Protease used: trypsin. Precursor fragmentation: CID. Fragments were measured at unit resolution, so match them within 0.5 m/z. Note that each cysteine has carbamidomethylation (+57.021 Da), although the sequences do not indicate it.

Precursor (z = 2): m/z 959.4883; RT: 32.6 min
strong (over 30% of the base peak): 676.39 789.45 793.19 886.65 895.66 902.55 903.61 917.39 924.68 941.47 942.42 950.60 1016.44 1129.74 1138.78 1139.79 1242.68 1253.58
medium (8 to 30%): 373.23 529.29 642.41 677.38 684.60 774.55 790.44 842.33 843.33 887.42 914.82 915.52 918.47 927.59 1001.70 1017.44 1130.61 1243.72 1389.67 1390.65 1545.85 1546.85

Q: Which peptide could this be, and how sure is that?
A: AYVSEDDHVLLFRPEK
Est. probability: 99%
Could also be: none close

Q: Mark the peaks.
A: y3 at 373.23, y4 at 529.29, y5 at 676.39, y5 isotope at 677.38, y6 at 789.45, y6 isotope at 790.44, y13++ at 793.19, y14++ at 842.33, b15++ at 886.65, y7 at 902.55, y7 isotope at 903.61, b8 at 917.39, b8 isotope at 918.47, p-H2O++ at 950.60, y8 at 1001.70, b9 at 1016.44, b9 isotope at 1017.44, y9 at 1138.78, y9 isotope at 1139.79, b11 at 1242.68, b11 isotope at 1243.72, y10 at 1253.58, b12 at 1389.67, b12 isotope at 1390.65, b13 at 1545.85, b13 isotope at 1546.85